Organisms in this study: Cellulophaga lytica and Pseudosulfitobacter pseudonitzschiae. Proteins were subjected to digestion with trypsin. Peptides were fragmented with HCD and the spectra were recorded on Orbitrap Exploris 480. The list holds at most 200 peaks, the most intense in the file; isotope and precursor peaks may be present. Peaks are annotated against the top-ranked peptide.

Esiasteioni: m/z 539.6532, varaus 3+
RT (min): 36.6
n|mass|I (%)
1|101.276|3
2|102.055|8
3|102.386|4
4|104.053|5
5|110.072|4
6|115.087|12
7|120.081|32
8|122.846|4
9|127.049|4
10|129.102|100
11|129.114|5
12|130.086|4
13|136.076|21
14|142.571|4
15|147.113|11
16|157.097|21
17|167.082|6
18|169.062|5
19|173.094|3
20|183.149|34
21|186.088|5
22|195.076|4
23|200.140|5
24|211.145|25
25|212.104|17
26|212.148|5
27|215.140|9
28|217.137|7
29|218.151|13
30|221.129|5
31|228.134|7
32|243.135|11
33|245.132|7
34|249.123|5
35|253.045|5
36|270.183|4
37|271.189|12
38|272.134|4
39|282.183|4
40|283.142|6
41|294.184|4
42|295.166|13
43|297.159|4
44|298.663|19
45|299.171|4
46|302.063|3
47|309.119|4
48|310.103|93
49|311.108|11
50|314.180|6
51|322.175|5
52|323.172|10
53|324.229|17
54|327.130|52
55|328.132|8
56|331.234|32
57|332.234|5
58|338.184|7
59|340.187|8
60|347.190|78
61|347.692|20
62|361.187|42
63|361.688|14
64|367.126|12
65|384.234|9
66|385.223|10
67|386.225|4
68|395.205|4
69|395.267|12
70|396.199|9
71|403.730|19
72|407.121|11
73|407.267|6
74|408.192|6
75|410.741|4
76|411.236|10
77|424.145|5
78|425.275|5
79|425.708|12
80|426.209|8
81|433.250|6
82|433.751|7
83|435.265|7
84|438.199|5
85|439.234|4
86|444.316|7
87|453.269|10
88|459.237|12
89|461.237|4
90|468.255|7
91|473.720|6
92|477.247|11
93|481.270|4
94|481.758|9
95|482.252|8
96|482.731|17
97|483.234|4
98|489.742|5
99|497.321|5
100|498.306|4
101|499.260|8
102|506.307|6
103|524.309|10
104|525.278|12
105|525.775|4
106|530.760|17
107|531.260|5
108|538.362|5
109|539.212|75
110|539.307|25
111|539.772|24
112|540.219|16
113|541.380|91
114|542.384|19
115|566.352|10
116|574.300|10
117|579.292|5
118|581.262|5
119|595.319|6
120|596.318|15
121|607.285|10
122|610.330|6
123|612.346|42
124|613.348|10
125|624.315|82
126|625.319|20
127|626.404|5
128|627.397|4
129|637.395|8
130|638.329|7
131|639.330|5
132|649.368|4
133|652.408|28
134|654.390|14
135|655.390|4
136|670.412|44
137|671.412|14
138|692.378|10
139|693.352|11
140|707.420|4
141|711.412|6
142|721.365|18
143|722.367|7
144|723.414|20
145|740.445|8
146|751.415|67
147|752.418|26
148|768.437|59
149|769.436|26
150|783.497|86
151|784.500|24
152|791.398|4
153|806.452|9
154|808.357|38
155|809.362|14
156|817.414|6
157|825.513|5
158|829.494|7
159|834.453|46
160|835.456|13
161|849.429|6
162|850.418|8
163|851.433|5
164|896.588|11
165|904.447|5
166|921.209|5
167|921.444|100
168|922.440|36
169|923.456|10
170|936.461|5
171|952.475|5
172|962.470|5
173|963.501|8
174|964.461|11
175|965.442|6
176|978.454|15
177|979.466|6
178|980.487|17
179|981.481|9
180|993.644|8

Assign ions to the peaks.
147.113 (y1 +K), 218.151 (y2 +A), 331.234 (y3 +L), 444.316 (y4 +I), 271.189 (y5(2+) +P), 670.412 (y6 +E), 783.497 (y7 +I), 896.588 (y8 +I), 993.644 (y9 +P), 497.321 (y9(2+)), 186.088 (b2 +AN), 314.180 (b3 +K), 477.247 (b4 +Y), 624.315 (b5 +F), 721.365 (b6 +P), 361.187 (b6(2+)), 834.453 (b7 +I), 129.102 (y1-H2O), 130.086 (y1-NH3), 200.140 (y2-H2O), 652.408 (y6-H2O), 169.062 (b2-NH3), 297.159 (b3-NH3), 459.237 (b4-H2O), 607.285 (b5-NH3), 596.318 (a5), 806.452 (a7), 322.175 (IEP-H2O internal), 324.229 (PII internal), 340.187 (IEP internal), 395.267 (PILA internal), 408.192 (YFP internal), 439.234 (KYF internal), 453.269 (PIIE internal), 102.055 (immonium E), 120.081 (immonium F), 136.076 (immonium Y), 361.688 (b6(2+)+i), 625.319 (b5+i), 671.412 (y6+i), 722.367 (b6+i), 784.500 (y7+i), 835.456 (b7+i)

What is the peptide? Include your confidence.
ANKYFPIIEPILAK
ID confidence: very high, 99%
Lower-ranked matches: none found

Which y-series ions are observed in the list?
y1, y2, y3, y4, y5, y6, y7, y8 and y9.

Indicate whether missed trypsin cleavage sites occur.
1; cleavage was missed after K3.

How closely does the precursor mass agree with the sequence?
The calculated m/z equals 539.6519; accordingly, the error equals +2.5 ppm.